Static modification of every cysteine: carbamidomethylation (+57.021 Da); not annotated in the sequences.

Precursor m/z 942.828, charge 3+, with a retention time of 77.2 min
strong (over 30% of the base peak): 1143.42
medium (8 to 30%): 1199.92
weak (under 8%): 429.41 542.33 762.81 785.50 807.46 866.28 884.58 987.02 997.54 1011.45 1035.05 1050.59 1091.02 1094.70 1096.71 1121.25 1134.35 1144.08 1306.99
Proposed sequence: ITDVIPSEAINELTVLVLVNTIYFK with a sodium ion in place of a proton (+21.982 Da) (unlocalised) (uncertain)
Peak assignments: 785.50 (y6), 884.58 (y7), 1096.71 (y9), 987.02 (y17 2+), 1094.70 (y19 2+), 1143.42 (y20 2+), 1199.92 (y21 2+), 1306.99 (y23 2+), 429.41 (b4), 542.33 (b5), 1134.35 (y20-H2O 2+)

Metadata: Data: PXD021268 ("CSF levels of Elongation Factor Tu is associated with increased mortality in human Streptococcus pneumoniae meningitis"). Species sampled: Homo sapiens. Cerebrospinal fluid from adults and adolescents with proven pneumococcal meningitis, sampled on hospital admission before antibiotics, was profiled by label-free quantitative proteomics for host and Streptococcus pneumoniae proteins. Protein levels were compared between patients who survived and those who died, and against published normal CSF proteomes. Conditions of this sample: material: cerebrospinal fluid; clinical group: pneumococcal meningitis; time: hospital admission, before antibiotics. The protease here was trypsin. Tandem mass spectra were obtained on LTQ Orbitrap by means of CID fragmentation. Fragments were measured at unit resolution, so match them within 0.5 m/z.